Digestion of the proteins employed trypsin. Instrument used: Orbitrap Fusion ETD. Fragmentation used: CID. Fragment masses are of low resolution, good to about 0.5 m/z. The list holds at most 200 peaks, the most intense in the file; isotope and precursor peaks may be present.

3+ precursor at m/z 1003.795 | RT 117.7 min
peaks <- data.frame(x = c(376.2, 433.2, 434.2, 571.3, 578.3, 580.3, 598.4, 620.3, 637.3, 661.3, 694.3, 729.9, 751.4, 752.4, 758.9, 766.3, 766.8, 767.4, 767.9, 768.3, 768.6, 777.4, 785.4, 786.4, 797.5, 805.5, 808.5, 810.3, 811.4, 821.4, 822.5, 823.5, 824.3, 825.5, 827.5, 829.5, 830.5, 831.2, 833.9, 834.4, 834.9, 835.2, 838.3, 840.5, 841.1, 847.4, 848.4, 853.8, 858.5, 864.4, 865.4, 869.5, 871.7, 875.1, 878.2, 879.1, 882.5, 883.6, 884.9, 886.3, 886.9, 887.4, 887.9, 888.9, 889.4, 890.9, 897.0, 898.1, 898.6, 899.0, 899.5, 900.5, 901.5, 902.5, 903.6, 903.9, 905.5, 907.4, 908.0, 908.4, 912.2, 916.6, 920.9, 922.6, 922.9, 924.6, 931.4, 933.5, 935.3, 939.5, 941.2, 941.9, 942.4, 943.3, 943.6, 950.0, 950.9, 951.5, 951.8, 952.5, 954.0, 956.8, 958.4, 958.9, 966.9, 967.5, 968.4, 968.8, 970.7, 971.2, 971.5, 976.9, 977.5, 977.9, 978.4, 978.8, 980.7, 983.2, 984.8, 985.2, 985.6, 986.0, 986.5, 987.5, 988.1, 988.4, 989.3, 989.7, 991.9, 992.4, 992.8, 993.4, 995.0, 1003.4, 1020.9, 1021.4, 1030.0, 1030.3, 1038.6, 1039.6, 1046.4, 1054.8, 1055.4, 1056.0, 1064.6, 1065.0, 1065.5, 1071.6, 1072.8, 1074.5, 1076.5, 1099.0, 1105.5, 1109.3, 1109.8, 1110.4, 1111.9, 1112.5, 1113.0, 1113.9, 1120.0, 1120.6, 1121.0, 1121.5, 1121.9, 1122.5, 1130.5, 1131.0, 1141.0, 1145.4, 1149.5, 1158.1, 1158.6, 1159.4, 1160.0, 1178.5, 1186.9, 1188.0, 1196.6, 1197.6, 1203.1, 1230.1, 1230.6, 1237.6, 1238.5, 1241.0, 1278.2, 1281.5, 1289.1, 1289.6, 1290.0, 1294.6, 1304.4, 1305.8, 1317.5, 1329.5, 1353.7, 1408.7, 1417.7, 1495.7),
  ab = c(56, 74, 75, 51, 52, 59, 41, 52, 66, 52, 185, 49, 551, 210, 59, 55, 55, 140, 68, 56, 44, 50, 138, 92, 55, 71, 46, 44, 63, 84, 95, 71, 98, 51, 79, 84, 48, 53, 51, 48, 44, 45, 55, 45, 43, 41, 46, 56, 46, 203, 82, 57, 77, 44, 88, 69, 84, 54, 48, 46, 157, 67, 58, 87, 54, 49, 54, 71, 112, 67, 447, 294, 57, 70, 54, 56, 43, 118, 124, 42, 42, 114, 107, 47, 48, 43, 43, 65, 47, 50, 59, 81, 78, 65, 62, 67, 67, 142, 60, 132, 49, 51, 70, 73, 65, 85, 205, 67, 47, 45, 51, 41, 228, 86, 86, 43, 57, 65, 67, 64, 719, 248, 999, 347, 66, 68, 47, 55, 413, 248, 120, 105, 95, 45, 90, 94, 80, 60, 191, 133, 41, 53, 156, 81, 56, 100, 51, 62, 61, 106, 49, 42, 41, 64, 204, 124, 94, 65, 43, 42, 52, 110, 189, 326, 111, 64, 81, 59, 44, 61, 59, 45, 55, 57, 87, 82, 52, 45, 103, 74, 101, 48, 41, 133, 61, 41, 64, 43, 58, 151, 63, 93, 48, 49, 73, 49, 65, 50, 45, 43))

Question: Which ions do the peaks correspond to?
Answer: y5 433.2 | y6 580.3 | y7 637.3 | y8 694.3 | y9 751.4 | y9+i 752.4 | b6 767.4 | y10 864.4 | y10+i 865.4 | y22²⁺ 886.9 | b18-H2O²⁺ 898.6 | b18²⁺ 907.4 | b19-H2O²⁺ 941.9 | y11 951.5 | y23²⁺ 968.4 | b20-H2O²⁺ 977.5 | b20²⁺ 986.5 | b21-H2O²⁺ 1020.9 | b21²⁺ 1030.0 | y12 1038.6 | y12+i 1039.6 | b9 1074.5 | b23-H2O²⁺ 1121.0 | b23²⁺ 1130.5 | y14 1196.6 | y14+i 1197.6 | b10 1237.6 | b10+i 1238.5 | b11 1294.6 | b13 1408.7 | b14 1495.7

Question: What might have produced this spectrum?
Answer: [+304.2054]-GGGGSFGYSYGGGSGGGFSASSLGGGFGGGSR
ID confidence: 99%

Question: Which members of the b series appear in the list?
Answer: b6, b9, b10, b11, b13, b14, b18, b20, b21 and b23.

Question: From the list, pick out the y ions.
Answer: y5, y6, y7, y8, y9, y10, y11, y12, y14, y22 and y23.

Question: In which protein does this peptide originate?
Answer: Keratin, type I cytoskeletal 9 (KRT9, P35527), residues 64 to 95.